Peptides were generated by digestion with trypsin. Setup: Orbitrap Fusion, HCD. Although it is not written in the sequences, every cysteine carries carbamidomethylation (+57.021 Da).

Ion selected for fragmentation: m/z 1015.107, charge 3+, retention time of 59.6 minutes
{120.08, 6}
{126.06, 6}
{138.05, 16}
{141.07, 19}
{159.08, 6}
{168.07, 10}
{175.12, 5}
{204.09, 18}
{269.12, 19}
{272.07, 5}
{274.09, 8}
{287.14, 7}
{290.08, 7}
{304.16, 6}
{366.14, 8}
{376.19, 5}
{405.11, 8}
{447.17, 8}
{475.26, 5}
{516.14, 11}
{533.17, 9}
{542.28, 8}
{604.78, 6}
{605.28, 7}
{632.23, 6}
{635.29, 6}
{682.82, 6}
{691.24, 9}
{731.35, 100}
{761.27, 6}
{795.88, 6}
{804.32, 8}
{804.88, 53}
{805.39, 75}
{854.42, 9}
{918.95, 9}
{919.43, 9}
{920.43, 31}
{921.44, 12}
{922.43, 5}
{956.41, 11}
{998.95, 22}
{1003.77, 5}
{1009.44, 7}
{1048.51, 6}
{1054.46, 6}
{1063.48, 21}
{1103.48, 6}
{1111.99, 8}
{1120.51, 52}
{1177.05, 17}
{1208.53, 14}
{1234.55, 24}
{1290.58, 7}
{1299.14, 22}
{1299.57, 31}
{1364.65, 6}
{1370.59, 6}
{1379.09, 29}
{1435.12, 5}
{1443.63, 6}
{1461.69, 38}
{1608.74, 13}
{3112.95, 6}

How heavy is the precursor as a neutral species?
Taking the proton mass 1.00728 off the m/z and then multiplying by 3 gives 3042.299 Da.

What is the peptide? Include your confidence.
- GTQCEDINECEVFPGVCKN(+0.98)GLCVNSR | near certain

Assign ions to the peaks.
y1 at 175.12 | y3 at 376.19 | y4 at 475.26 | y5 at 635.29 | y7 at 805.39 | y8 at 920.43 | y9 at 1048.51 | y10^2+ at 604.78 | y12 at 1364.65 | y12^2+ at 682.82 | y13 at 1461.69 | y13^2+ at 731.35 | y14 at 1608.74 | y14^2+ at 804.88 | y15^2+ at 854.42 | y16^2+ at 918.95 | y17^2+ at 998.95 | y18^2+ at 1063.48 | y19^2+ at 1120.51 | y20^2+ at 1177.05 | y21^2+ at 1234.55 | y23^2+ at 1379.09 | b2 at 159.08 | b3 at 287.14 | b4 at 447.17 | b6 at 691.24 | b7 at 804.32 | b25^2+ at 1435.12 | y11-17 at 1290.58 | y14-18^2+ at 795.88 | y18-18^2+ at 1054.46 | y19-17^2+ at 1111.99 | y23-17^2+ at 1370.59 | b2-18 at 141.07 | b3-18 at 269.12 | p-17^3+ at 1009.44 | int. CE-18 at 272.07 | int. CE at 290.08 | int. CED at 405.11 | int. QCED at 533.17 | int. PGVCK at 542.28 | imm(F) at 120.08

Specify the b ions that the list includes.
b2, b3, b4, b6, b7 and b25.

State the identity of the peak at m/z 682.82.
m/z 682.82: y12^2+, the last 12 residues (GVCKNGLCVNSR), charge 2+.